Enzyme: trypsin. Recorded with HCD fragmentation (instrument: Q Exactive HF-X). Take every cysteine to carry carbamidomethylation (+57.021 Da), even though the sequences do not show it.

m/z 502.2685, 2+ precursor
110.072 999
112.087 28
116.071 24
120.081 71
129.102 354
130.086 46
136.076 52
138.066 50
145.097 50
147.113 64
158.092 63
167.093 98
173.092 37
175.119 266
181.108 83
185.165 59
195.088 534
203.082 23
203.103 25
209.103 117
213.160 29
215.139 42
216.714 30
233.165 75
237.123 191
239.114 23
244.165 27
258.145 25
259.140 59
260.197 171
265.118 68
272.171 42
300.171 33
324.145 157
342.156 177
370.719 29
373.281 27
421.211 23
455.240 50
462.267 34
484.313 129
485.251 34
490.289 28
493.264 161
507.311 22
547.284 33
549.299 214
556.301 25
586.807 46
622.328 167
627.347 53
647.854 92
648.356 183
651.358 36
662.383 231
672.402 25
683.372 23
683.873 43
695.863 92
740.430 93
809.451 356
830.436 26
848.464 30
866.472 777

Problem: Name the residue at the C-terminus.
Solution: The residue is arginine (R).

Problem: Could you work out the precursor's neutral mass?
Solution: Taking the proton mass 1.00728 off the m/z and then multiplying by 2 gives 1002.522 Da.

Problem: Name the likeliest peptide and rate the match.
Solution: HGFISSVTR [99%]

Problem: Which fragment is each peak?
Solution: 110.07: immonium H, 112.09: immonium R-17, 120.08: immonium F, 158.09: y(1)-17, 167.09: a(2), 175.12: y(1), 195.09: b(2), 259.14: y(2)-17, 324.15: b(3)-18, 342.16: b(3), 455.24: b(4), 462.27: y(4), 493.26: precursor-18^2+, 549.30: y(5), 662.38: y(6), 809.45: y(7), 848.46: y(8)-18, 866.47: y(8)

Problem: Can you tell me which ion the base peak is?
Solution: The peak at m/z 110.072 is immonium H: the immonium ion of histidine.